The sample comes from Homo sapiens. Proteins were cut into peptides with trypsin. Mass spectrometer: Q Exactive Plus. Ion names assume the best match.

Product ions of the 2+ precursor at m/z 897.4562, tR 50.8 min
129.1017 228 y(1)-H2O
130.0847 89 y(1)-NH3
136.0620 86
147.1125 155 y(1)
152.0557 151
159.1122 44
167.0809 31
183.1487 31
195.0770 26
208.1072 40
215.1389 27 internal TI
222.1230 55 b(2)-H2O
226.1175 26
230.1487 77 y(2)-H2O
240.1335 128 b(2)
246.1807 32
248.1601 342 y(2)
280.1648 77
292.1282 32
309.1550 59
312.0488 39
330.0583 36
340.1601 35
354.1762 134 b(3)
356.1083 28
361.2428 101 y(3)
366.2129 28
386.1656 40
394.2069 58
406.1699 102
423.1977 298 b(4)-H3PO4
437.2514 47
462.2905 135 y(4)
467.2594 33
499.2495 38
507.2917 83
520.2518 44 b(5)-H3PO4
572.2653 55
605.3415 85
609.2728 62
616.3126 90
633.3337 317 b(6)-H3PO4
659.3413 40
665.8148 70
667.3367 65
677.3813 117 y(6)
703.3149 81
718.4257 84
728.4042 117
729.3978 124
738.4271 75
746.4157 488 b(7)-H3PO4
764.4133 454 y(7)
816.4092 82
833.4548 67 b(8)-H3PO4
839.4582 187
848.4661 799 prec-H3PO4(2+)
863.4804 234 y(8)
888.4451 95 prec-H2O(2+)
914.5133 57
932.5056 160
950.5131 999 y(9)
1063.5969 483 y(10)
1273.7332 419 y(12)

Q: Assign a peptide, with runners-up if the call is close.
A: [Gln->pyro-Glu]-QKNS[Phospho]PLLSVSSQTITK, high

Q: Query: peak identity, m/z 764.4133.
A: At m/z 764.4133 the ion is y(7), which denotes the last 7 residues (SSQTITK), charge 1+.